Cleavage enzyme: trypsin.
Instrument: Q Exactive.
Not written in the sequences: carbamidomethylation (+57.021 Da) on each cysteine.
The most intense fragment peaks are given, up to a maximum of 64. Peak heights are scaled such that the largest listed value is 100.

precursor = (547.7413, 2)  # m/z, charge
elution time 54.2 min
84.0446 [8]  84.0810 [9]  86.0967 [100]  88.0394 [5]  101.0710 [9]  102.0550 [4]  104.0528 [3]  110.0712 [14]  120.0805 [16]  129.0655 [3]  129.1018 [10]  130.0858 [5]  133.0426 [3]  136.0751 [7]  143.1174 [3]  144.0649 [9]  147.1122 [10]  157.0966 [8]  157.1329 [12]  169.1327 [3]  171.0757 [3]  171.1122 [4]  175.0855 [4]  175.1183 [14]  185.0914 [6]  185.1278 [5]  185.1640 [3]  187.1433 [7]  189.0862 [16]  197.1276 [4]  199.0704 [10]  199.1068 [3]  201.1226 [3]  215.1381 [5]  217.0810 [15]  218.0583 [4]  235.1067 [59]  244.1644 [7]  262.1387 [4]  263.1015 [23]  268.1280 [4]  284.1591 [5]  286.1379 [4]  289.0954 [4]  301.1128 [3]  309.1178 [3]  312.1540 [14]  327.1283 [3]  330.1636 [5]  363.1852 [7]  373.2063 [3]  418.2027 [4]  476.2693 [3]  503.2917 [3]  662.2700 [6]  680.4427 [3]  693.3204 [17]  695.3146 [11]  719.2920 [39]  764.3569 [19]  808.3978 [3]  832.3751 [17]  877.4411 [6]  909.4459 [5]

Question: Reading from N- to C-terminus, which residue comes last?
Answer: R (arginine).

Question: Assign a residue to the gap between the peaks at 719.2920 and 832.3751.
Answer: The distance between the peaks is 113.0831, which fits the residue mass of leucine or isoleucine (L/I), 113.0841.

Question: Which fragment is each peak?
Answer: Imm-E-H2O at 84.0446; Imm-L/I at 86.0967; a1 at 88.0394; Imm-Q at 101.0710; Imm-E at 102.0550; Imm-F at 120.0805; int(LG-CO) at 143.1174; int(LG) at 171.1122; y1 at 175.1183; a2 at 235.1067; b2 at 263.1015; int(LGD) at 286.1379; y3 at 418.2027; y5 at 662.2700; y6 at 719.2920; y7 at 832.3751

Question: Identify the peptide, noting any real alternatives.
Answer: DFLGDEQDR - almost certain, 99%
Probably co-isolated: DTLAGCLTDK, 2+, precursor 547.26. Ions: y1 at 147.1122; b2 at 217.0810; y2 at 262.1387; b3 at 330.1636; y3 at 363.1852; y4 at 476.2693; y6 at 693.3204; y7 at 764.3569; y8 at 877.4411